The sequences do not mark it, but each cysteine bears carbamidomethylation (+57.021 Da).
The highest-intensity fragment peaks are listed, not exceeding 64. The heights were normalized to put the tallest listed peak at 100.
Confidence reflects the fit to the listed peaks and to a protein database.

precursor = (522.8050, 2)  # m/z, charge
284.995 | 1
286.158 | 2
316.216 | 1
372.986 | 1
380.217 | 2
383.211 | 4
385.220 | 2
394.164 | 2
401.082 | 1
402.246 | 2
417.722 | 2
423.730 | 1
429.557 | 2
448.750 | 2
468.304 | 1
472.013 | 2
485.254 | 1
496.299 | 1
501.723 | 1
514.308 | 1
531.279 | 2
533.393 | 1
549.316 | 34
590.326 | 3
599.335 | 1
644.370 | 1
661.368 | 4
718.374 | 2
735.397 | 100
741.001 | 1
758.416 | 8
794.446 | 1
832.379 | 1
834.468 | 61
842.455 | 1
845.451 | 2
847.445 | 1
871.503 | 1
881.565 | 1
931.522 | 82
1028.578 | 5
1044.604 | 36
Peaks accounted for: 402.246 = y3 +LNR, 549.316 = y4 +F, 735.397 = y5 +W, 834.468 = y6 +V, 931.522 = y7 +P, 496.299 = b4, 385.220 = y3-NH3, 718.374 = y5-NH3, 1044.604 = precursor, 286.158 = internal VW, 383.211 = internal PVW
Top hit: IPVWFLNR
Conf.: 0.99
Modified residues: none
Molecular formula: C52H77N13O10
Theoretical neutral mass: 1043.5916 Da
Share of listed intensity explained: 85%
Backbone bonds with an ion: 5 of 7
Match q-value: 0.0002
Order not shown by the fragments: L6-R8

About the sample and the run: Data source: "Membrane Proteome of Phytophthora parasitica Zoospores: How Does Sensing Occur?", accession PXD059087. Source organism: Phytophthora nicotianae. The sample: material: zoospore flagella membrane fraction; time: zoospore stage; medium: V8 liquid medium, then 2% water agar for 7 days, zoospores released in water; extract: membrane-enriched (Mem-PER), SDS-PAGE gel band in-gel tryptic digest. Proteolytic enzyme: trypsin. Which instrument? timsTOF Pro.